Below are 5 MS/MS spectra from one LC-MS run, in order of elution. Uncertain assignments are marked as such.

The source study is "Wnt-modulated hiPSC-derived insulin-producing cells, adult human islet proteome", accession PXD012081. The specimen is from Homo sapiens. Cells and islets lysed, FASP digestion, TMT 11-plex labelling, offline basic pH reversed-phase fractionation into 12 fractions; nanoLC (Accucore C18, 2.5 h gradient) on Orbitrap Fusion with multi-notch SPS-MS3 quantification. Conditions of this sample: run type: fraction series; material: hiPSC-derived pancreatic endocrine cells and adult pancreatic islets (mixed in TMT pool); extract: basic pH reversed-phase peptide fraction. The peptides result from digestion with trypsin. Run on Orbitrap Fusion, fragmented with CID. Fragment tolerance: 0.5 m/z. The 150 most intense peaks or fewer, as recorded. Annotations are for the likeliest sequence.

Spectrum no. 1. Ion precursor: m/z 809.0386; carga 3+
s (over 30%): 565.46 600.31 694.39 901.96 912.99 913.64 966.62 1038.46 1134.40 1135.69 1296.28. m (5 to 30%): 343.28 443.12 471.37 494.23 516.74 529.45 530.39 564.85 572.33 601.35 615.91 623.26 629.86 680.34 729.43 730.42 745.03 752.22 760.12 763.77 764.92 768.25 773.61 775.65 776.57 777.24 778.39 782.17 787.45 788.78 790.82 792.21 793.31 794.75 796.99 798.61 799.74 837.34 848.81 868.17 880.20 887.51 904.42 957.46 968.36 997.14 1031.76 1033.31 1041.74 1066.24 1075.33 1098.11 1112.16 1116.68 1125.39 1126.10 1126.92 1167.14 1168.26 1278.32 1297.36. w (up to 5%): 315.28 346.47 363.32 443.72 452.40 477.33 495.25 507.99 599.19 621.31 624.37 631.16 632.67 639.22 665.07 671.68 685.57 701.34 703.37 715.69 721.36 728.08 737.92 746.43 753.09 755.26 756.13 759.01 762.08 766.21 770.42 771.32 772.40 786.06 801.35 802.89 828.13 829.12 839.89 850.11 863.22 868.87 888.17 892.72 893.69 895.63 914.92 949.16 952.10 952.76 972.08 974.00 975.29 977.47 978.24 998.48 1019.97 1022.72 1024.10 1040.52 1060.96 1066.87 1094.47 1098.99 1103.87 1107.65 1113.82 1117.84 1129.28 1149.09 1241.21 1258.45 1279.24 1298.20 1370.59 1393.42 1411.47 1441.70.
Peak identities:
494.23: y(4)
623.26: y(5) +E
752.22: y(6) +E
1038.46: y(9) +ASQ
1411.47: y(12) +DEE
848.81: y(14)++ +RE
913.64: y(15)++ +E
1041.74: y(17)++ +QE
343.28: b(1) +[+229.1629]-L
471.37: b(2) +Q
600.31: b(3) +E
729.43: b(4) +E
565.46: b(7)++ +RED
629.86: b(8)++ +E
694.39: b(9)++ +E
773.61: b(11)++ +AS
837.34: b(12)++ +Q
901.96: b(13)++ +E
966.62: b(14)++ +E
1031.76: b(15)++ +M
1075.33: b(16)++ +S
904.42: y(15)-H2O++
957.46: b(14)-H2O++
315.28: a(1)
572.33: a(3)
495.25: y(4) iso1
601.35: b(3) iso1
624.37: y(5) iso1
730.42: b(4) iso1
753.09: y(6) iso1
Likeliest peptide: [+229.1629]-LQEEREDEEASQEEMSTR
Match confidence: confident
Mods: a TMT 6/10/11-plex tag on the N-terminus; Residues whose order the peaks leave open: R5-E6, A10-S11, T17-R18

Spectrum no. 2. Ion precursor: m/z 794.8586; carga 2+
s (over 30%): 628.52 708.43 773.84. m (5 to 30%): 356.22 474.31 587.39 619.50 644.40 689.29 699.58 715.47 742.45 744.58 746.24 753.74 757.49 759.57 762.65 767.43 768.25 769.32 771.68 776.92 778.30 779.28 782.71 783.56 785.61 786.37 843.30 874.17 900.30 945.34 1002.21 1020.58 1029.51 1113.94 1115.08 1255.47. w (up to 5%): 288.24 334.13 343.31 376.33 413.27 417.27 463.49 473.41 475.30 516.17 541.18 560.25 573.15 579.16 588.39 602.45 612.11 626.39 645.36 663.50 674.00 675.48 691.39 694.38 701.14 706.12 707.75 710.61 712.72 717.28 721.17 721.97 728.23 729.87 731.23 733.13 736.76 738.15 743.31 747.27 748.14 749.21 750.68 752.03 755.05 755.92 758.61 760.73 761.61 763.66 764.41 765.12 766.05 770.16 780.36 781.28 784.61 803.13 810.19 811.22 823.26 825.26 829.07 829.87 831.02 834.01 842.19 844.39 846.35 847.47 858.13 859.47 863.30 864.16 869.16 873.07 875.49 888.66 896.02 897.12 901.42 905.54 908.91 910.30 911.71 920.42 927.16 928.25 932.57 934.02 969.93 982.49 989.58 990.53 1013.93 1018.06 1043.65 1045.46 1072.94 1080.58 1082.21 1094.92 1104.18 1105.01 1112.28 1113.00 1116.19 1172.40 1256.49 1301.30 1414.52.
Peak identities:
288.24: y(2) +LR
417.27: y(3) +E
474.31: y(4) +G
587.39: y(5) +L
644.40: y(6) +G
715.47: y(7) +A
843.30: y(9) +GA
900.30: y(10) +G
1029.51: y(11) +E
1255.47: y(13) +PE
628.52: y(13)++
708.43: y(14)++ +C[+57.0215]
334.13: b(2) +[+42.0106]-MC[+57.0215]
560.25: b(4) +PE
689.29: b(5) +E
746.24: b(6) +G
803.13: b(7) +G
874.17: b(8) +A
945.34: b(9) +A
1002.21: b(10) +G
1172.40: b(12) +LG
1414.52: b(14) +EL
699.58: y(14)-H2O++
728.23: b(6)-H2O
785.61: precursor-H2O++
475.30: y(4) iso1
588.39: y(5) iso1
645.36: y(6) iso1
747.27: b(6) iso1
844.39: y(9) iso1
901.42: y(10) iso1
1256.49: y(13) iso1
Likeliest peptide: [+42.0106]-MC[+57.0215]PEEGGAAGLGELR
Match confidence: confident
Mods: acetylation on the N-terminus and carbamidomethylation on C2; Residues whose order the peaks leave open: P3-E4

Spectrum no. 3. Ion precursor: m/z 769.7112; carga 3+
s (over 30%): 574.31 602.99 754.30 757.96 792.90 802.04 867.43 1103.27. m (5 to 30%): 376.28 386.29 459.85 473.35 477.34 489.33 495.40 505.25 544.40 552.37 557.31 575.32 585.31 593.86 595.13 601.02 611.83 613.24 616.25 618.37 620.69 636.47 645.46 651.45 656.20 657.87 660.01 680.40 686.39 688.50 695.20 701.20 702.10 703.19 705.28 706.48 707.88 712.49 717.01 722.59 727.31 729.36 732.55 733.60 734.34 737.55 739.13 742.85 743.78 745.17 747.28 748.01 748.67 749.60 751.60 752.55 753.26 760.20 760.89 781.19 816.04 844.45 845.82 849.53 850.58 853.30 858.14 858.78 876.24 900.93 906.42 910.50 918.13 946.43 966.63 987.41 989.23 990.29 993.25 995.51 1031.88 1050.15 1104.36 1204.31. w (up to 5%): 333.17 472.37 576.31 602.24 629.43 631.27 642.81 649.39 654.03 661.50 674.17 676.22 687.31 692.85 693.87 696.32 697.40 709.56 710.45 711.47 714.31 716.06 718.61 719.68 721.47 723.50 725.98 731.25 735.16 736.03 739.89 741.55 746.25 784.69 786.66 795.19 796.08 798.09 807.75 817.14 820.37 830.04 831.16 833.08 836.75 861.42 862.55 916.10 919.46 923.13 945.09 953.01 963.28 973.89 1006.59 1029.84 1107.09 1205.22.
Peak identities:
574.31: y(5)
705.28: y(6) +M
906.42: y(8) +NS
1204.31: y(12)
602.99: y(12)++
660.01: y(13)++ +N
585.31: b(3) +[+229.1629]-QNL
1103.27: b(7)
657.87: b(10)++ +PGG
802.04: b(13)++ +SNS
867.43: b(14)++ +M
754.30: b(4)-NH3
792.90: b(13)-H2O++
575.32: y(5) iso1
706.48: y(6) iso1
1104.36: b(7) iso1
1205.22: y(12) iso1
Likeliest peptide: [+229.1629]-QNLWFANPGGSNSMPSQSR
Match confidence: confident
Mods: a TMT 6/10/11-plex tag on the N-terminus; Residues whose order the peaks leave open: Q1-L3, W4-A6, P8-G10, N12-S13, P15-R19

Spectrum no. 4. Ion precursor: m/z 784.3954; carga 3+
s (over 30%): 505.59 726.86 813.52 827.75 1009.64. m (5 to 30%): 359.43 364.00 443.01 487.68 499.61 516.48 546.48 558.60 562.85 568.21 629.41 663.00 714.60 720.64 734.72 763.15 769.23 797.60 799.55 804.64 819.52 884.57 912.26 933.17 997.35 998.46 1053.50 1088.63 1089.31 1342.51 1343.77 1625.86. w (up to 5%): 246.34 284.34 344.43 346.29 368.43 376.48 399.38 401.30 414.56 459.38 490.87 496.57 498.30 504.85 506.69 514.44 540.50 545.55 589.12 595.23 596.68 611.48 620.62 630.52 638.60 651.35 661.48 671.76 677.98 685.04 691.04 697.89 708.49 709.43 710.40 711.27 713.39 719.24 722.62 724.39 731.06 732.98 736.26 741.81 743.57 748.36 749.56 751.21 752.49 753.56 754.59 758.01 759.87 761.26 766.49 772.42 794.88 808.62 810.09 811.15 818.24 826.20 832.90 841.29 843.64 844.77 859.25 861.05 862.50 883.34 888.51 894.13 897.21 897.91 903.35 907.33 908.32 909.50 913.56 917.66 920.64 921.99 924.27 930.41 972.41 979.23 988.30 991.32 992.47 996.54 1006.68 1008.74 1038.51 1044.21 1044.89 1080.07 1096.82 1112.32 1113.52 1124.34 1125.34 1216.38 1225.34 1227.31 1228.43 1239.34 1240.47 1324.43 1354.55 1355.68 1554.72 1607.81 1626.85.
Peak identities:
246.34: y(2) +AR
359.43: y(3) +L
487.68: y(4) +Q
558.60: y(5) +A
629.41: y(6) +A
726.86: y(7) +P
797.60: y(8) +A
1009.64: y(10) +PD
505.59: y(10)++
562.85: y(11)++ +D
620.62: y(12)++ +D
677.98: y(13)++ +D
734.72: y(14)++ +L
763.15: y(15)++ +G
819.52: y(16)++ +L
344.43: b(1) +[+229.1629]-N
546.48: b(3) +SD
714.60: b(5) +PA
827.75: b(6) +L
884.57: b(7) +G
443.01: b(7)++
499.61: b(8)++ +L
720.64: b(12)++
1625.86: b(14) +DA
813.52: b(14)++
933.17: b(17)++ +PAA
997.35: b(18)++ +Q
1053.50: b(19)++ +L
1089.31: b(20)++ +A
540.50: y(5)-H2O
804.64: b(14)-H2O++
630.52: y(6) iso1
1626.85: b(14) iso1
Likeliest peptide: [+229.1629]-NSDPALGLDDDPDAPAAQLAR
Match confidence: confident
Mods: a TMT 6/10/11-plex tag on the N-terminus; Residues whose order the peaks leave open: S2-D3, P4-A5

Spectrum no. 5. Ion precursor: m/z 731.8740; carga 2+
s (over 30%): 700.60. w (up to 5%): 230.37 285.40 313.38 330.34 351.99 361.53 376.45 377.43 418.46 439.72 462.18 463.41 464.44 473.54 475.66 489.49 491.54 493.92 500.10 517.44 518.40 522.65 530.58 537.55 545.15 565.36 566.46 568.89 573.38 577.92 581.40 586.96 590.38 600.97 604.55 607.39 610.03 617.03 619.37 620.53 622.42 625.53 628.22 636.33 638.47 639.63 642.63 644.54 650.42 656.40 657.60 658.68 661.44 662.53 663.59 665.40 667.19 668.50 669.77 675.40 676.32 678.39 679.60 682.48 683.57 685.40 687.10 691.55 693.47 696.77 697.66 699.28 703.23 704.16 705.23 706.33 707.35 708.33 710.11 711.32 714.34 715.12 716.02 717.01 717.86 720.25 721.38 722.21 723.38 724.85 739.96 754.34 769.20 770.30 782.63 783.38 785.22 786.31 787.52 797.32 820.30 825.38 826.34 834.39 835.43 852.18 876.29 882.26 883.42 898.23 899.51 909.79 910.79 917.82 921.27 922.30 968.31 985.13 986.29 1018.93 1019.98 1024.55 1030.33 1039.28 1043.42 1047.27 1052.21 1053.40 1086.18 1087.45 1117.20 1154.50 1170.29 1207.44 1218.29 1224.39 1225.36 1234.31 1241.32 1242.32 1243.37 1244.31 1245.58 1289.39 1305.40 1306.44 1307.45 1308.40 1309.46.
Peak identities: no assignments
Likeliest peptide: [+229.1629]-M[+15.9949]GFGFLSMTAR
Match confidence: possible